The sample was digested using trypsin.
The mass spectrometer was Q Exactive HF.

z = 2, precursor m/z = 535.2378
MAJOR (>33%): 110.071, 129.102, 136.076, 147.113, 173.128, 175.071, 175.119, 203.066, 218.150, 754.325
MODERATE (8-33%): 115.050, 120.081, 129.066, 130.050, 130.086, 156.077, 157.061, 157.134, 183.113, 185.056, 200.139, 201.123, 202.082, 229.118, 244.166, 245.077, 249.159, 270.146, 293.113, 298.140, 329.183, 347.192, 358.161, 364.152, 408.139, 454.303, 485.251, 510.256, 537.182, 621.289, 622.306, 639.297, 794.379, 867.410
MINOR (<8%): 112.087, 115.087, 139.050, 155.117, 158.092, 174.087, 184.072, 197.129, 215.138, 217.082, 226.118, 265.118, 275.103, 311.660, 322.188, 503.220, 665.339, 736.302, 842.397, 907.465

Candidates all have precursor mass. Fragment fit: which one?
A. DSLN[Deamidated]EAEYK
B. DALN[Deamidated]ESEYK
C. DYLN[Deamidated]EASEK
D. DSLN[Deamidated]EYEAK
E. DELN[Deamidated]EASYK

Select D (DSLN[Deamidated]EYEAK).

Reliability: very high
Marked peaks: 129.102 -> y1-H2O; 130.086 -> y1-NH3; 136.076 -> imm(Y); 147.113 -> y1; 175.071 -> a2; 185.056 -> b2-H2O; 200.139 -> y2-H2O; 201.123 -> y2-NH3; 203.066 -> b2; 217.082 -> internal N[Deamidated]E-CO; 218.150 -> y2; 229.118 -> internal LN[Deamidated]; 245.077 -> internal N[Deamidated]E; 265.118 -> internal EY-CO; 275.103 -> internal EY-H2O; 293.113 -> internal EY; 298.140 -> b3-H2O; 329.183 -> y3-H2O; 347.192 -> y3; 358.161 -> internal LN[Deamidated]E; 364.152 -> internal YEA; 408.139 -> internal N[Deamidated]EY; 510.256 -> y4; 537.182 -> internal N[Deamidated]EYE; 621.289 -> y5-H2O; 639.297 -> y5; 754.325 -> y6; 867.410 -> y7